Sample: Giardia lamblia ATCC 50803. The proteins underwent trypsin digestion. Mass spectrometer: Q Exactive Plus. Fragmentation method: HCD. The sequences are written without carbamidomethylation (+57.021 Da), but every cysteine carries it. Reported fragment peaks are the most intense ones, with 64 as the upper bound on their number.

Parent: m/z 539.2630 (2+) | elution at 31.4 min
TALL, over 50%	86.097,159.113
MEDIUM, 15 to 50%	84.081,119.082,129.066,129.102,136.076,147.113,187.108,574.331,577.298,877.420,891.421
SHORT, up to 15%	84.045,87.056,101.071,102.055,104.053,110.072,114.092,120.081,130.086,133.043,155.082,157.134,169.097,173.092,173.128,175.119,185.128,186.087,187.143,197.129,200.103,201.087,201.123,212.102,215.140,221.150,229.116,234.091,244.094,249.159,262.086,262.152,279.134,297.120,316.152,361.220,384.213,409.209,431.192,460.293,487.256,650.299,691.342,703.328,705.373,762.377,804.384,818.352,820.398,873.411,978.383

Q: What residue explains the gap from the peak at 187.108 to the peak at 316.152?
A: The gap amounts to 129.044; the matching residue is glutamate (E) at residue mass 129.043.

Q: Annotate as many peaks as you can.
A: y1+ (147.113) | y3+ (409.209) | y5+ (577.298) | y6+ (691.342) | y7+ (762.377) | y8+ (891.421) | b2+ (187.108) | b3+ (316.152) | y1-H2O+ (129.102) | y1-NH3+ (130.086) | y8-H2O+ (873.411) | b2-H2O+ (169.097) | a2+ (159.113) | internal PAFD (431.192) | imm E-H2O (84.045) | imm K-NH3 (84.081) | imm N (87.056) | imm E (102.055) | imm F (120.081)

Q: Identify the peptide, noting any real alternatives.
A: SVEANPAFDK (secure)

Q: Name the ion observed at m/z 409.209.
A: mz=409.209; ion=y3+; description=the last 3 residues (FDK), charge 1+